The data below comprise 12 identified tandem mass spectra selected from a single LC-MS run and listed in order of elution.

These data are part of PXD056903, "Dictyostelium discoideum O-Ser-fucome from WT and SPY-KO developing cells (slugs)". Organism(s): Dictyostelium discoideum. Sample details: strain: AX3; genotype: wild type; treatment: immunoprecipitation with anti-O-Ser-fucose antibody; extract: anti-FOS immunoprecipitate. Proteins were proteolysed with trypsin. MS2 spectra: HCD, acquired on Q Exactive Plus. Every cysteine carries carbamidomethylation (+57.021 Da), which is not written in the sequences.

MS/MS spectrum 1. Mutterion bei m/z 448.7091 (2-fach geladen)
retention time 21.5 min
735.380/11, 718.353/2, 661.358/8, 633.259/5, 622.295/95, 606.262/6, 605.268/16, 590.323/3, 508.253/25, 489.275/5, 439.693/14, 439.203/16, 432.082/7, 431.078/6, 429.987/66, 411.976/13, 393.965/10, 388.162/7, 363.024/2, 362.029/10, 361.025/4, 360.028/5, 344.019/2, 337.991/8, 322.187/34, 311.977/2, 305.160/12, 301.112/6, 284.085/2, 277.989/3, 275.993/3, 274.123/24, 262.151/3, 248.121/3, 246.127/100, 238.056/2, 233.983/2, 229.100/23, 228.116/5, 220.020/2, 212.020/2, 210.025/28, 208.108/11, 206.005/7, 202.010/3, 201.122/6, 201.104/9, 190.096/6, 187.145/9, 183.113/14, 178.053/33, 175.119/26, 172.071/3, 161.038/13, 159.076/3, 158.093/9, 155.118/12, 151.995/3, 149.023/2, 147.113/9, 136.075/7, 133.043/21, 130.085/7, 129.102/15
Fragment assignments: 175.119 = y1 +R, 322.187 = y2 +F, 508.253 = y4 +GE, 622.295 = y5 +N, 735.380 = y6 +L, 274.123 = b2 +CL, 388.162 = b3 +N, 158.093 = y1-NH3, 305.160 = y2-NH3, 605.268 = y5-NH3, 718.353 = y6-NH3, 133.043 = a1, 246.127 = a2, 439.203 = parent-H2O^2, 439.693 = parent-NH3^2, 172.071 = internal NG
Ranked matches:
#1 CLNGEFR via the M+1 peak, probability 0.98

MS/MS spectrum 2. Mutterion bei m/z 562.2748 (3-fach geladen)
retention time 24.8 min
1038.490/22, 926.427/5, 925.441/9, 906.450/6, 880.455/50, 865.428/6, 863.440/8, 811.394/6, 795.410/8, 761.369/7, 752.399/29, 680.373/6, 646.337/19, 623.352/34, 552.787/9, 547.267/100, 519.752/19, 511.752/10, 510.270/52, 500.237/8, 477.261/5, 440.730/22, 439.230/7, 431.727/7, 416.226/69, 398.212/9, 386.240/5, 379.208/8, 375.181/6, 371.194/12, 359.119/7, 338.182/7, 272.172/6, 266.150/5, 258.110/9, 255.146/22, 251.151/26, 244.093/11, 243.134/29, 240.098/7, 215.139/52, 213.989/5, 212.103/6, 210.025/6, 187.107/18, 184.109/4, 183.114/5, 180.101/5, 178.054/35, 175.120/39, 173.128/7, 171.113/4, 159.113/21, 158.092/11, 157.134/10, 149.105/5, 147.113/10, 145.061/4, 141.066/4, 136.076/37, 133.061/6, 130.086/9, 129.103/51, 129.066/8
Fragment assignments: 175.120 = y1 +R, 272.172 = y2 +P, 416.226 = y4 +GS, 547.267 = y5 +M, 646.337 = y6 +V, 761.369 = y7 +D, 251.151 = b2 +LH, 379.208 = b3 +Q, 680.373 = b6 +STI, 795.410 = b7 +D, 1038.490 = b9 +QD, 519.752 = b9^2, 158.092 = y1-NH3, 255.146 = y2-NH3, 398.212 = y4-H2O, 359.119 = internal DQD
Ranked matches:
#1 LHQSTIDQDVMGSPR via the M+1 peak, probability 0.99

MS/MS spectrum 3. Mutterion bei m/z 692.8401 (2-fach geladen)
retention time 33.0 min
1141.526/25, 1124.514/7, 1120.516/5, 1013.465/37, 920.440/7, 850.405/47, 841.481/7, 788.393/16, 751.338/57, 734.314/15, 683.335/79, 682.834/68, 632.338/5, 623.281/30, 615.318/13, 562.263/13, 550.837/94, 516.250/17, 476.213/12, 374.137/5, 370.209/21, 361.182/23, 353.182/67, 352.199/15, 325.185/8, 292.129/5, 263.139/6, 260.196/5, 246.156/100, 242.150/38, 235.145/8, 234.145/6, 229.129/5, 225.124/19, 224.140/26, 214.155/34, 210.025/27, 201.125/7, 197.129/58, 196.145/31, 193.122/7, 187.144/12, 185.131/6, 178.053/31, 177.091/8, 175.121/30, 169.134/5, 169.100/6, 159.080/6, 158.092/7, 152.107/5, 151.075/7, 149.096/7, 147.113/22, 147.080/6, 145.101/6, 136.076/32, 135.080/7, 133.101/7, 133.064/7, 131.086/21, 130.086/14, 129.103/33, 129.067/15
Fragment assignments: 175.121 = y1 +R, 246.156 = y2 +A, 361.182 = y3 +D, 476.213 = y4 +D, 623.281 = y5 +F, 751.338 = y6 +Q, 850.405 = y7 +V, 1013.465 = y8 +Y, 1141.526 = y9 +Q, 242.150 = b2 +QL, 370.209 = b3 +Q, 632.338 = b5 +YV, 158.092 = y1-NH3, 229.129 = y2-NH3, 734.314 = y6-NH3, 1124.514 = y9-NH3, 562.263 = y9-H2O^2, 224.140 = b2-H2O, 225.124 = b2-NH3, 352.199 = b3-H2O, 353.182 = b3-NH3, 516.250 = b4-NH3, 615.318 = b5-NH3, 214.155 = a2, 682.834 = parent-H2O^2, 683.335 = parent-NH3^2, 235.145 = internal YV-CO, 263.139 = internal YV, 292.129 = internal QY, 136.076 = imm Y
Ranked matches:
#1 QLQYVQFDDAR via the M+2 peak, probability 0.99

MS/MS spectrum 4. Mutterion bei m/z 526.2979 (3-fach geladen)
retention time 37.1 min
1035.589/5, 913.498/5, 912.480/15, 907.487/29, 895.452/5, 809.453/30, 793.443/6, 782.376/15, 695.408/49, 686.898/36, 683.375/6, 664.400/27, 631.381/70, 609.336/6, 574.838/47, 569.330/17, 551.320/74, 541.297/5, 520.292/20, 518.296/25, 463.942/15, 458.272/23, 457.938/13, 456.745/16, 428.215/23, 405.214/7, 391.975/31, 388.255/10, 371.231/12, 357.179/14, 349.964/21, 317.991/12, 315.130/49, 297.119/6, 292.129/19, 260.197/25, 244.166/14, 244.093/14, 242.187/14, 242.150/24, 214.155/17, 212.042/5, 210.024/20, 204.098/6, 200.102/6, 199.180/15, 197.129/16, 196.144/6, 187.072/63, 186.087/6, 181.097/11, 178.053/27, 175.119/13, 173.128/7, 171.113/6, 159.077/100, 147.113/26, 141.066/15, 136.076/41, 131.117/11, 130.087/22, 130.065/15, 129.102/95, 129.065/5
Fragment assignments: 147.113 = y1 +K, 260.197 = y2 +L, 388.255 = y3 +Q, 551.320 = y4 +Y, 664.400 = y5 +L, 793.443 = y6 +E, 907.487 = y7 +N, 1035.589 = y8 +K, 518.296 = y8^2, 574.838 = y9^2 +L, 631.381 = y10^2 +I, 695.408 = y11^2 +Q, 463.942 = y11^3, 187.072 = b2 +DA, 315.130 = b3 +Q, 428.215 = b4 +I, 541.297 = b5 +L, 912.480 = b8 +KNE, 456.745 = b8^2, 129.102 = y1-H2O, 130.087 = y1-NH3, 242.187 = y2-H2O, 371.231 = y3-NH3, 686.898 = y11-NH3^2, 297.119 = b3-H2O, 895.452 = b8-NH3, 159.077 = a2, 520.292 = parent-NH3^3, 200.102 = internal AQ, 214.155 = internal QI-CO, 242.150 = internal QI, 244.093 = internal NE, 292.129 = internal YQ, 357.179 = internal NEL, 405.214 = internal LYQ, 136.076 = imm Y
Ranked matches:
#1 DAQILKNELYQLK via the M+1 peak, probability 0.99

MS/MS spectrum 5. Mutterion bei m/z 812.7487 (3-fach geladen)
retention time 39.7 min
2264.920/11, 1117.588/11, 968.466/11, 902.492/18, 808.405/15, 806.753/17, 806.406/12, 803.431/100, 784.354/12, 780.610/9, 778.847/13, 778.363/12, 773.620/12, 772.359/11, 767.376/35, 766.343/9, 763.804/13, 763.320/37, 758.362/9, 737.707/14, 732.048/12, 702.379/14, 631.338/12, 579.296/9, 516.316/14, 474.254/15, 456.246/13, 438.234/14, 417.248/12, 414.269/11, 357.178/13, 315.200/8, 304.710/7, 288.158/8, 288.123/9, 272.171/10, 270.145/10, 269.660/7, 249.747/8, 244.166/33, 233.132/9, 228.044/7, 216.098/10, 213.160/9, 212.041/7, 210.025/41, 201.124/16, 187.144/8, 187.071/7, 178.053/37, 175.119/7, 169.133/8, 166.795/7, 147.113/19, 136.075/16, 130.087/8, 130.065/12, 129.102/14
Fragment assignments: 147.113 = y1 +K, 417.248 = y4 +AAQ, 516.316 = y5 +V, 631.338 = y6 +D, 702.379 = y7 +A, 803.431 = y8 +T, 902.492 = y9 +V, 1117.588 = y11 +NT, 288.158 = b3 +SSL, 474.254 = b5 +SV, 129.102 = y1-H2O, 130.087 = y1-NH3, 270.145 = b3-H2O, 357.178 = b4-H2O, 456.246 = b5-H2O, 806.406 = parent-H2O^3, 806.753 = parent-NH3^3
Ranked matches:
#1 SSLSVVNTTLNDSNTVTADVAAQK via the M+1 peak, probability 0.90

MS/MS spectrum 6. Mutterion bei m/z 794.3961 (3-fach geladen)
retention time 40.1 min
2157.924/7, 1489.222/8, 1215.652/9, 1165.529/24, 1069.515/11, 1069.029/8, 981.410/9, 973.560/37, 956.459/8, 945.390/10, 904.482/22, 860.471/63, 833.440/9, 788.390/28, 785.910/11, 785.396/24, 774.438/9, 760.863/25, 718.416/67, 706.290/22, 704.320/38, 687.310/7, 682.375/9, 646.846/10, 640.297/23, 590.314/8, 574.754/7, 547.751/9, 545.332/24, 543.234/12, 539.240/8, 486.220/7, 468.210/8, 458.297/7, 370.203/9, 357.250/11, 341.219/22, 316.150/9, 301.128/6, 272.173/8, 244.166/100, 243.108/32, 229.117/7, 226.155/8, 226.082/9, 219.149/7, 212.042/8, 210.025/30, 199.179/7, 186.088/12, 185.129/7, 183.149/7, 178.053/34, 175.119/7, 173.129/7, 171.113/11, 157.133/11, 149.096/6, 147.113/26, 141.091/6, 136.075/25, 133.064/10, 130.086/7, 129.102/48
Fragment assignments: 147.113 = y1 +K, 244.166 = y2 +P, 357.250 = y3 +L, 458.297 = y4 +T, 545.332 = y5 +S, 860.471 = y8 +SDI, 973.560 = y9 +L, 1215.652 = y11 +NQ, 243.108 = b2 +NQ, 543.234 = b4 +YH, 706.290 = b5 +Y, 981.410 = b8 +SST, 547.751 = b9^2 +L, 1165.529 = b10 +A, 640.297 = b11^2 +N, 704.320 = b12^2 +Q, 760.863 = b13^2 +L, 1069.029 = b19^2, 129.102 = y1-H2O, 130.086 = y1-NH3, 226.155 = y2-H2O, 785.910 = y15-NH3^2, 226.082 = b2-NH3, 539.240 = b9-NH3^2, 574.754 = b10-NH3^2, 788.390 = parent-NH3^3, 157.133 = internal LA-CO, 185.129 = internal LA, 186.088 = internal AN, 229.117 = internal DI, 301.128 = internal YH, 316.150 = internal LSD, 136.075 = imm Y
Ranked matches:
#1 NQYHYSSTLANQLSDISTLPK via the M+1 peak, probability 0.99

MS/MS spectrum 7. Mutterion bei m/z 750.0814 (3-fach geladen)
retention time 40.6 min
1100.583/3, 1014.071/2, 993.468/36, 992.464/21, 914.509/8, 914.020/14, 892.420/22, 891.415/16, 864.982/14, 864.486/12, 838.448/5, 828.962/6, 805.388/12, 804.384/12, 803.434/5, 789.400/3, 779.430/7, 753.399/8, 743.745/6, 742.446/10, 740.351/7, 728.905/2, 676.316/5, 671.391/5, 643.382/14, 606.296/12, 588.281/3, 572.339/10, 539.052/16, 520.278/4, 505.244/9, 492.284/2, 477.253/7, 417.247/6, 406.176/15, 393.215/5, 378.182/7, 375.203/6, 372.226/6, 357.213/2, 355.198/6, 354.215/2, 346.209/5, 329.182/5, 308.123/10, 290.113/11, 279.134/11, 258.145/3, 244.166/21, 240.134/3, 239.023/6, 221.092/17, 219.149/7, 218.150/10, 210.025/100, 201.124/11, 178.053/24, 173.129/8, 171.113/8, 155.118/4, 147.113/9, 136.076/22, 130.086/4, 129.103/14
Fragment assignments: 147.113 = y1 +K, 244.166 = y2 +P, 372.226 = y3 +Q, 572.339 = y5 +SI, 643.382 = y6 +A, 742.446 = y7 +V, 1100.583 = y11, 671.391 = y13^2 +IK, 728.905 = y14^2 +D, 779.430 = y15^2 +T, 828.962 = y16^2 +V, 864.486 = y17^2 +A, 914.020 = y18^2 +V, 1014.071 = y20^2 +SI, 221.092 = b2 +YG, 308.123 = b3 +S, 520.278 = b5 +IV, 753.399 = b15^2, 838.448 = b17^2 +VA, 129.103 = y1-H2O, 130.086 = y1-NH3, 354.215 = y3-H2O, 355.198 = y3-NH3, 290.113 = b3-H2O, 492.284 = a5, 743.745 = parent-H2O^3, 240.134 = internal GSI-H2O, 258.145 = internal GSI, 329.182 = internal SIQ, 357.213 = internal DIK, 136.076 = imm Y, 864.982 = y17^2 isotope
Ranked matches:
#1 YGSIVAVTDIKDSGVVASIQPK via the M+1 peak, probability 0.99

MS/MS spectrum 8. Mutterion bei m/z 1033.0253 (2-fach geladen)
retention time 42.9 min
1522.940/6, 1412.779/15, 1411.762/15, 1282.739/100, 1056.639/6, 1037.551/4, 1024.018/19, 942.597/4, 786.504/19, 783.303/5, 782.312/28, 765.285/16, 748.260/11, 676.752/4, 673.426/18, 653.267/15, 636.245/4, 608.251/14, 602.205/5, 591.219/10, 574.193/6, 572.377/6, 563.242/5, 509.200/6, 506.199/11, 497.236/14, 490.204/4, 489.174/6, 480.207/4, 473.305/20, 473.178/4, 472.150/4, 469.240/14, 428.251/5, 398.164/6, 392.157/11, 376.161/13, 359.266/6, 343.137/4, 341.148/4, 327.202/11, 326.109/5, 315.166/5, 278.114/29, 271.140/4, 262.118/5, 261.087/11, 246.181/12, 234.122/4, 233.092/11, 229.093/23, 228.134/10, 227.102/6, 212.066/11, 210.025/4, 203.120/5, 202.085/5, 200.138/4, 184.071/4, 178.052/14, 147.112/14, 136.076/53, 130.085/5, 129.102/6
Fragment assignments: 147.112 = y1 +K, 246.181 = y2 +V, 359.266 = y3 +L, 473.305 = y4 +N, 572.377 = y5 +V, 673.426 = y6 +T, 786.504 = y7 +L, 942.597 = y9 +GV, 1056.639 = y10 +N, 1282.739 = y12 +PE, 1411.762 = y13 +E, 278.114 = b2 +YN, 392.157 = b3 +N, 506.199 = b4 +N, 653.267 = b5 +F, 782.312 = b6 +E, 129.102 = y1-H2O, 130.085 = y1-NH3, 261.087 = b2-NH3, 489.174 = b4-NH3, 636.245 = b5-NH3, 765.285 = b6-NH3, 1024.018 = parent-NH3^2, 200.138 = internal NL-CO, 227.102 = internal EP, 228.134 = internal NL, 229.093 = internal NN, 234.122 = internal NF-CO, 262.118 = internal NF, 271.140 = internal NGV, 315.166 = internal TVN, 327.202 = internal VNL, 341.148 = internal PEN, 343.137 = internal NNN, 376.161 = internal NNF, 398.164 = internal PENG, 428.251 = internal LTVN, 490.204 = internal NNNF, 497.236 = internal PENGV, 136.076 = imm Y
Ranked matches:
#1 YNNNFEPENGVLTVNLVK via the M+1 peak, probability 0.99

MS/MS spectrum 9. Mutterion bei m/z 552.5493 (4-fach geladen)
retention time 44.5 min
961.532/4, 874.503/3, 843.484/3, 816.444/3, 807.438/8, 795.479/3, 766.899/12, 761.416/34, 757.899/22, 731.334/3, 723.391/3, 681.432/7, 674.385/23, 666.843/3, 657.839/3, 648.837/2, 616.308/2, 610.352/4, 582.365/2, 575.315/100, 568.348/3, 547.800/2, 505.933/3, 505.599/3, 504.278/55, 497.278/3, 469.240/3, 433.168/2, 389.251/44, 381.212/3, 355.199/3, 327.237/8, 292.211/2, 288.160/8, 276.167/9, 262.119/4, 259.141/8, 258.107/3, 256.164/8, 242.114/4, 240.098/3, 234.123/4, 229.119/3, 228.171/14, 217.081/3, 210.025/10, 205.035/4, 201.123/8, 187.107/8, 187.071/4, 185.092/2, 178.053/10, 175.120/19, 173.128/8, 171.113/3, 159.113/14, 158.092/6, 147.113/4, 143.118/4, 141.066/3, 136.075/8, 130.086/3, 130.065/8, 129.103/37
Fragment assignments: 175.120 = y1 +R, 276.167 = y2 +T, 389.251 = y3 +L, 504.278 = y4 +D, 575.315 = y5 +A, 288.160 = y5^2, 674.385 = y6 +V, 761.416 = y7 +S, 381.212 = y7^2, 874.503 = y8 +L, 961.532 = y9 +S, 228.171 = b2 +VK, 327.237 = b3 +V, 256.164 = b5^2 +PS, 568.348 = b6 +G, 681.432 = b7 +I, 795.479 = b8 +N, 666.843 = b13^2, 723.391 = b14^2 +L, 766.899 = b15^2 +S, 816.444 = b16^2 +V, 158.092 = y1-NH3, 259.141 = y2-NH3, 657.839 = b13-H2O^2, 757.899 = b15-H2O^2, 807.438 = b16-H2O^2, 547.800 = parent-H2O^4, 143.118 = internal GI-CO, 159.113 = internal SV-CO, 171.113 = internal GI, 173.128 = internal SL-CO, 185.092 = internal PS, 187.071 = internal AD, 187.107 = internal SV, 201.123 = internal SL, 217.081 = internal DT, 229.119 = internal DL, 234.123 = internal NF-CO, 242.114 = internal PSG, 262.119 = internal NF, 355.199 = internal PSGI, 469.240 = internal PSGIN, 616.308 = internal PSGINF
Ranked matches:
#1 VKVPSGINFDTSSLSVADLTR via the M+1 peak, probability 0.99

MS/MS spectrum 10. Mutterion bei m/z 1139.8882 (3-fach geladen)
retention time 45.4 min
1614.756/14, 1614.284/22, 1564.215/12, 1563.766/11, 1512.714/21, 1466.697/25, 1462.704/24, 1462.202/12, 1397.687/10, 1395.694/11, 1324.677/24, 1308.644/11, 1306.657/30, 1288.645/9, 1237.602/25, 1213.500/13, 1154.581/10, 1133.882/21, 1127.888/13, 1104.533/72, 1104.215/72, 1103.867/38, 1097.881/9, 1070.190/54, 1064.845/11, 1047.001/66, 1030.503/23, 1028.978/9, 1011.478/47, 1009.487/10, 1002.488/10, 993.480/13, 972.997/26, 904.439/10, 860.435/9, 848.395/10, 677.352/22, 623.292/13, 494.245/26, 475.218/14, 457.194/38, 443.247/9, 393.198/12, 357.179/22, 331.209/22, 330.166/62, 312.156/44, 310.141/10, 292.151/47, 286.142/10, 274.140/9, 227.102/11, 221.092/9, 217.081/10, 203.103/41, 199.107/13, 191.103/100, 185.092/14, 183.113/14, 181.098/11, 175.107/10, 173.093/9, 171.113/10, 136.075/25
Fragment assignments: 191.103 = y2 +TA, 292.151 = y3 +T, 393.198 = y4 +T, 494.245 = y5 +T, 623.292 = y6 +E, 1009.487 = y9 +RTE, 1237.602 = y11 +VE, 1308.644 = y12 +A, 1466.697 = y14 +GT, 1011.478 = y19^2, 1047.001 = y20^2 +A, 330.166 = b3 +LSE, 443.247 = b4 +L, 677.352 = b6 +YA, 1324.677 = b13, 1395.694 = b14 +A, 1397.687 = b27^2, 1462.202 = b28^2 +E, 1512.714 = b29^2 +T, 173.093 = y2-H2O, 274.140 = y3-H2O, 1002.488 = y19-H2O^2, 183.113 = b2-H2O, 312.156 = b3-H2O, 904.439 = b9-H2O, 1306.657 = b13-H2O, 1133.882 = parent-NH3^3, 171.113 = internal AV, 175.107 = internal TT-CO, 181.098 = internal PT-H2O, 185.092 = internal TT-H2O, 199.107 = internal PT, 203.103 = internal TT, 217.081 = internal SE, 286.142 = internal EVG, 457.194 = internal PTEE, 136.075 = imm Y, 1462.704 = b28^2 isotope
Ranked matches:
#1 LSELYASSATSTIAPTEEVGTAVERTEETTTTA via the M+1 peak, probability 0.90

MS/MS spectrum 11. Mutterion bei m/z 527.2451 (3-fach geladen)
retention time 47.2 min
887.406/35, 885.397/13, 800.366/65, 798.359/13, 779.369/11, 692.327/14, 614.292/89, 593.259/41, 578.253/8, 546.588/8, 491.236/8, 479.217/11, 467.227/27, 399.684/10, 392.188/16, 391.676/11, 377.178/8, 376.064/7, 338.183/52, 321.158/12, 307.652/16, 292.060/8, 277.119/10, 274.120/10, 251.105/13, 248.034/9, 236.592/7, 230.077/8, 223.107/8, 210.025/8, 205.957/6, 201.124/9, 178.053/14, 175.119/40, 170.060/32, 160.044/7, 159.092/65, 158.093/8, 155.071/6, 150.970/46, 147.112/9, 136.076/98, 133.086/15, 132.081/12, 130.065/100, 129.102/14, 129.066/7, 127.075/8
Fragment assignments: 175.119 = y1 +R, 338.183 = y2 +Y, 467.227 = y3 +E, 614.292 = y4 +F, 307.652 = y4^2, 800.366 = y5 +W, 887.406 = y6 +S, 251.105 = b2 +YS, 479.217 = b4 +LD, 593.259 = b5 +N, 692.327 = b6 +V, 779.369 = b7 +S, 158.093 = y1-NH3, 321.158 = y2-NH3, 223.107 = a2, 201.124 = internal SL, 230.077 = internal DN, 274.120 = internal SW, 277.119 = internal FE, 136.076 = imm Y, 159.092 = imm W
Ranked matches:
#1 YSLDNVSWFEYR via the M+1 peak, probability 0.99

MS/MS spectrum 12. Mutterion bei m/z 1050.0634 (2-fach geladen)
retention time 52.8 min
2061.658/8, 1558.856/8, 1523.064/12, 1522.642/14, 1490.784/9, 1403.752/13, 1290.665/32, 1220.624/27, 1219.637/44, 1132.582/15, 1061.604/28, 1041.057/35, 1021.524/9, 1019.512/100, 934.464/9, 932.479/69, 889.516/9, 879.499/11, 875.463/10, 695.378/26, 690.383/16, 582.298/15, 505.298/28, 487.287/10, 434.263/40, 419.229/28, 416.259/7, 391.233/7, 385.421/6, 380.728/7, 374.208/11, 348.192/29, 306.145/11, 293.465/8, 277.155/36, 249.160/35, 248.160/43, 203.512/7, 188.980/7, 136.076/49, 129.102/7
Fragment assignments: 248.160 = y2 +TK, 434.263 = y4 +SV, 505.298 = y5 +A, 690.383 = y7 +NA, 875.463 = y9 +NA, 932.479 = y10 +G, 1019.512 = y11 +S, 1219.637 = y13 +SL, 1290.665 = y14 +A, 1403.752 = y15 +L, 277.155 = b2 +YL, 348.192 = b3 +A, 419.229 = b4 +A, 582.298 = b5 +Y, 695.378 = b6 +L, 879.499 = b8 +LA, 129.102 = y1-H2O, 487.287 = y5-H2O, 1061.604 = b10-H2O, 249.160 = a2, 391.233 = a4, 1041.057 = parent-NH3^2, 306.145 = internal AAY, 136.076 = imm Y
Ranked matches:
#1 YLAAYLLASLSGNANAASVTK via the M+1 peak, probability 0.99